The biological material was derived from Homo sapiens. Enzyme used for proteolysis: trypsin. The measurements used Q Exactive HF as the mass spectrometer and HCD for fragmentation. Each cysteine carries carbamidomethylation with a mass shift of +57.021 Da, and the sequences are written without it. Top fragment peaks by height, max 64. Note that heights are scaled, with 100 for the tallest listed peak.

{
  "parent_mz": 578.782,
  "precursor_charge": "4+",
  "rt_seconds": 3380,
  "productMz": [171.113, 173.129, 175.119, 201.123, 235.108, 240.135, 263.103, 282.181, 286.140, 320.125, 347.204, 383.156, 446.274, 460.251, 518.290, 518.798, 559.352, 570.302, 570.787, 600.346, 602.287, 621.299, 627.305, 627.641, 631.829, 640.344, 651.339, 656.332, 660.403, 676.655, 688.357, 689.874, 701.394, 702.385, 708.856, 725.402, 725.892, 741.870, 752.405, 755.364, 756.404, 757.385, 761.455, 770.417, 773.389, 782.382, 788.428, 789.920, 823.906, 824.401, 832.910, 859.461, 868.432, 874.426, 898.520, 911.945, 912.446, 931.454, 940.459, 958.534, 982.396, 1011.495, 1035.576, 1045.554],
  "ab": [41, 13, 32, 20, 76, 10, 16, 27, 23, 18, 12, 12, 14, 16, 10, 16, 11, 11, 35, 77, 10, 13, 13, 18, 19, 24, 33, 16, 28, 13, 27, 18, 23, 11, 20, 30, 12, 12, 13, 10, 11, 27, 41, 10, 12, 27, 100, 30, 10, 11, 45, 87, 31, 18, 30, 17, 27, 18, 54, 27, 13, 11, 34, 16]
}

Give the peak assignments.
171.113	b2
175.119	y1
286.140	b3
320.125	internal-DFG
347.204	y3
446.274	y4
518.290	y9(2+)
559.352	y5
627.305	y17(3+)
627.641	y17(3+) M+1
651.339	y11(2+)
660.403	y6
708.856	y12(2+)
761.455	y7
773.389	y13-H2O(2+)
782.382	y13(2+)
823.906	y14-H2O(2+)
824.401	y14-NH3(2+)
832.910	y14(2+)
868.432	y15(2+)
898.520	y8
911.945	y16(2+)
912.446	y16(2+) M+1
931.454	y17-H2O(2+)
940.459	y17(2+)
1035.576	y9

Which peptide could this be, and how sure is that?
- VADFGSATFDHEHHTTIVATR	secure

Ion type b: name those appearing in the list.
b2 and b3.

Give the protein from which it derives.
Dual specificity protein kinase CLK3 (CLK3, P49761), residues 318 to 338.